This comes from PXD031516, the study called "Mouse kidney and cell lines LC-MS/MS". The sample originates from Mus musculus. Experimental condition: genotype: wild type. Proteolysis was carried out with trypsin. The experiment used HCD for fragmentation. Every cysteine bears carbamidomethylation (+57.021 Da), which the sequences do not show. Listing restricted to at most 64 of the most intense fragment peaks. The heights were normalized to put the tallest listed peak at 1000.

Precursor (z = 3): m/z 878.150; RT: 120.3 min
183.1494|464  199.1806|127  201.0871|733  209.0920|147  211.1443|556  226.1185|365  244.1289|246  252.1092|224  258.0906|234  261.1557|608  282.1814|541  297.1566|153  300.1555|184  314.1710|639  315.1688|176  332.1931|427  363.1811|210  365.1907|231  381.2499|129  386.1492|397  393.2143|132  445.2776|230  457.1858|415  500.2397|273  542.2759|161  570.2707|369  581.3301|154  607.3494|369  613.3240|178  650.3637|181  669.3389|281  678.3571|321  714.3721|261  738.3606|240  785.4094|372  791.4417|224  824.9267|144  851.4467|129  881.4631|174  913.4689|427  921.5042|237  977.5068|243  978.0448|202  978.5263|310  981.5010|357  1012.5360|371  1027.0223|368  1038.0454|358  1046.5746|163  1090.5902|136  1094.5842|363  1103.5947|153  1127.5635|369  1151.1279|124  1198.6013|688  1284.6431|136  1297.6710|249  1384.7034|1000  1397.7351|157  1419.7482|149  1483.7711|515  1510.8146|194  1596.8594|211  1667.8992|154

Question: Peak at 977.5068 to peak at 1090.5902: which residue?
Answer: Delta = 113.0834; match: leucine or isoleucine (L/I) (residue mass 113.0841).

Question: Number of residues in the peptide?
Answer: The peptide has 23 residues.

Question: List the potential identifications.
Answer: AEIINHLADLLTDQREEILLANK, probability 99%

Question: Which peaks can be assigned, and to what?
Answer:
| m/z | ion |
|---|---|
| 261.16 | y2 |
| 332.19 | y3 |
| 445.28 | y4 |
| 607.35 | y10^2 |
| 921.50 | y16^2 |
| 978.04 | y17^2 |
| 1046.57 | y18^2 |
| 1103.59 | y19^2 |
| 201.09 | b2 |
| 314.17 | b3 |
| 678.36 | b6 |
| 791.44 | b7 |
| 977.51 | b9 |
| 1090.59 | b10 |
| 1419.75 | b13 |
| 981.50 | b17^2 |
| 1038.05 | b18^2 |
| 1094.58 | b19^2 |
| 1151.13 | b20^2 |
| 244.13 | y2-NH3 |
| 315.17 | y3-NH3 |
| 650.36 | a6 |
| 300.16 | internal LAD |
| 365.19 | internal INH |

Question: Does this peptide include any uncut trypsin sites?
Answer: The peptide has 1, after R15.

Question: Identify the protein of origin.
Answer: Delta-1-pyrroline-5-carboxylate synthase (Aldh18a1, Q9Z110), residues 386 to 408.

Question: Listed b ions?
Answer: b2, b3, b6, b7, b9, b10, b13, b17, b18, b19 and b20.

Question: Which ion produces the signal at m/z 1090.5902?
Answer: For m/z 1090.5902, the assignment is b10: the first 10 residues (AEIINHLADL), charge 1+.